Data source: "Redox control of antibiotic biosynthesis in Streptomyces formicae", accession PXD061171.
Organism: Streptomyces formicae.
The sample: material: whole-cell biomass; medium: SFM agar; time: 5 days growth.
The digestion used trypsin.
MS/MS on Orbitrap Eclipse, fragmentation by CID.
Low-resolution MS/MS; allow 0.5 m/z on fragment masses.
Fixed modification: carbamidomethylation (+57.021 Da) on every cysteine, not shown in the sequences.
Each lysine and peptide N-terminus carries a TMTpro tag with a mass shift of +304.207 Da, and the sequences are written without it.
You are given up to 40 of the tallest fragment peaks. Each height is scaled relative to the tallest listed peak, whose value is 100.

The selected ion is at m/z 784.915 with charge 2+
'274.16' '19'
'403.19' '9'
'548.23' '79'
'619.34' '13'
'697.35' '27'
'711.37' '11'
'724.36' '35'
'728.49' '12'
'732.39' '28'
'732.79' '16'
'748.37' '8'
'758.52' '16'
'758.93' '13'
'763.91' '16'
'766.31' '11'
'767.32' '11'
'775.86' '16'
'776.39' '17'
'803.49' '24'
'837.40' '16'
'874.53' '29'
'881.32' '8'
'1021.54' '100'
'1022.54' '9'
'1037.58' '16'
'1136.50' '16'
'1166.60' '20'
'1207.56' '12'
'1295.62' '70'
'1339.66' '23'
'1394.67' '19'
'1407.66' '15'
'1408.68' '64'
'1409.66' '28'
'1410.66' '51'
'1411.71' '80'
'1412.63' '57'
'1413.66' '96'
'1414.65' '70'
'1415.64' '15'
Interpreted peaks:
- y2, 274.16
- y3, 403.19
- y6, 766.31
- y7, 837.40
- y9, 1021.54
- y10, 1136.50
- y11, 1207.56
- b3, 548.23
- b4, 619.34
- b5, 732.39
- b6, 803.49
- b7, 874.53
- b8, 1037.58
- b9, 1166.60
- b10, 1295.62
- b11, 1394.67
- y6-H2O, 748.37
- parent-H2O++, 775.86
- y9 isotope, 1022.54
Call: GADALAAYEEVR
Conf.: confident, 99%
PTMs: only the fixed ones
Monoisotopic mass: 1567.8167 Da
Protein: Signal transduction response regulator / Tetratricopeptide repeat-containing protein (KY5_3854c, A0A291QB55)
Taxon: Streptomyces formicae
Precursor neutral mass: 1567.815 Da